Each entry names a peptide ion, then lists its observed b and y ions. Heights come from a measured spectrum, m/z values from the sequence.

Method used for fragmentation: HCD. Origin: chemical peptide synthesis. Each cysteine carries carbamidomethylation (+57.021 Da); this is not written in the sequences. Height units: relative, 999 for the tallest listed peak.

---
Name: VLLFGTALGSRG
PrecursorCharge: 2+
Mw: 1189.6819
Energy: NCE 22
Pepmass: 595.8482
peakList:
  - [213.160, 892, "b2"]
  - [232.140, 25, "y2"]
  - [319.172, 61, "y3"]
  - [326.244, 626, "b3"]
  - [376.194, 379, "y4"]
  - [433.230, 69, "y9++"]
  - [473.312, 211, "b4"]
  - [489.278, 288, "y5"]
  - [489.772, 714, "y10++"]
  - [530.334, 74, "b5"]
  - [546.314, 85, "y11++"]
  - [558.332, 184, "b11++"]
  - [560.315, 230, "y6"]
  - [631.381, 64, "b6"]
  - [661.363, 209, "y7"]
  - [702.419, 115, "b7"]
  - [718.384, 947, "y8"]
  - [815.503, 119, "b8"]
  - [865.453, 999, "y9"]
  - [872.524, 26, "b9"]
  - [959.556, 11, "b10"]
  - [978.537, 715, "y10"]
  - [1091.621, 37, "y11"]

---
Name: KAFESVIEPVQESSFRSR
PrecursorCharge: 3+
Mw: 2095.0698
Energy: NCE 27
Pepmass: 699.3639
peakList:
  - [175.119, 83, "y1"]
  - [200.139, 101, "b2"]
  - [262.151, 59, "y2"]
  - [347.208, 67, "b3"]
  - [370.196, 42, "y6++"]
  - [476.250, 67, "b4"]
  - [563.282, 31, "b5"]
  - [596.807, 383, "y10++"]
  - [661.328, 174, "y11++"]
  - [662.351, 53, "b6"]
  - [717.870, 520, "y12++"]
  - [767.405, 229, "y13++"]
  - [810.921, 675, "y14++"]
  - [875.442, 479, "y15++"]
  - [904.477, 74, "b8"]
  - [948.976, 999, "y16++"]
  - [984.495, 874, "y17++"]

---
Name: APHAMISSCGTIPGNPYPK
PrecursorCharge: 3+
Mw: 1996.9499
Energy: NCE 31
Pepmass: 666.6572
peakList:
  - [147.113, 47, "y1"]
  - [169.097, 12, "b2"]
  - [244.166, 110, "y2"]
  - [306.156, 32, "b3"]
  - [377.193, 34, "b4"]
  - [386.703, 286, "y7++"]
  - [398.195, 8, "b8++"]
  - [407.229, 11, "y3"]
  - [443.245, 12, "y8++"]
  - [478.210, 14, "b9++"]
  - [504.282, 108, "y4"]
  - [508.234, 56, "b5"]
  - [557.244, 26, "b11++"]
  - [602.295, 6, "y11++"]
  - [618.325, 33, "y5"]
  - [621.318, 98, "b6"]
  - [675.346, 64, "y6"]
  - [708.350, 37, "b7"]
  - [772.399, 999, "y7"]
  - [795.382, 39, "b8"]
  - [885.483, 45, "y8"]
  - [955.412, 23, "b9"]
  - [986.531, 13, "y9"]
  - [1012.434, 47, "b10"]
  - [1043.552, 32, "y10"]
  - [1113.482, 98, "b11"]
  - [1226.566, 23, "b12"]

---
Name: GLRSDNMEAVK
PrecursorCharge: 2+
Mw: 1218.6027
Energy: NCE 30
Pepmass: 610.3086
peakList:
  - [147.113, 593, "y1"]
  - [171.113, 37, "b2"]
  - [246.181, 317, "y2"]
  - [317.218, 205, "y3"]
  - [327.214, 49, "b3"]
  - [387.682, 68, "b7++"]
  - [446.261, 36, "y4"]
  - [452.203, 229, "b8++"]
  - [487.722, 185, "b9++"]
  - [525.256, 19, "y9++"]
  - [529.273, 174, "b5"]
  - [537.256, 18, "b10++"]
  - [577.301, 10, "y5"]
  - [643.316, 103, "b6"]
  - [691.344, 96, "y6"]
  - [774.356, 188, "b7"]
  - [806.371, 8, "y7"]
  - [893.403, 65, "y8"]
  - [903.399, 534, "b8"]
  - [974.436, 999, "b9"]
  - [1073.504, 534, "b10"]

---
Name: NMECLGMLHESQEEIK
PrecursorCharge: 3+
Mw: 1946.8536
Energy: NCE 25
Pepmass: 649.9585
peakList:
  - [147.113, 47, "y1"]
  - [246.091, 154, "b2"]
  - [260.197, 46, "y2"]
  - [375.133, 68, "b3"]
  - [500.241, 23, "y8++"]
  - [556.783, 17, "y9++"]
  - [622.303, 115, "y10++"]
  - [650.814, 382, "y11++"]
  - [707.356, 155, "y12++"]
  - [733.373, 17, "y6"]
  - [787.371, 462, "y13++"]
  - [851.892, 999, "y14++"]
  - [862.415, 21, "y7"]
  - [917.413, 102, "y15++"]
  - [999.474, 14, "y8"]

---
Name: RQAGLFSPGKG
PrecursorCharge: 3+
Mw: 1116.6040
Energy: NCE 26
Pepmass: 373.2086
peakList:
  - [178.606, 15, "b3++"]
  - [179.608, 138, "y4++"]
  - [204.134, 114, "y2"]
  - [207.116, 123, "b4++"]
  - [223.124, 58, "y5++"]
  - [261.156, 153, "y3"]
  - [263.658, 6, "b5++"]
  - [285.167, 72, "b2"]
  - [296.658, 22, "y6++"]
  - [337.193, 6, "b6++"]
  - [356.204, 83, "b3"]
  - [358.208, 793, "y4"]
  - [380.709, 27, "b7++"]
  - [413.226, 727, "b4"]
  - [445.241, 414, "y5"]
  - [526.310, 999, "b5"]
  - [592.309, 131, "y6"]
  - [673.378, 262, "b6"]
  - [705.393, 8, "y7"]
  - [760.410, 35, "b7"]
  - [762.414, 7, "y8"]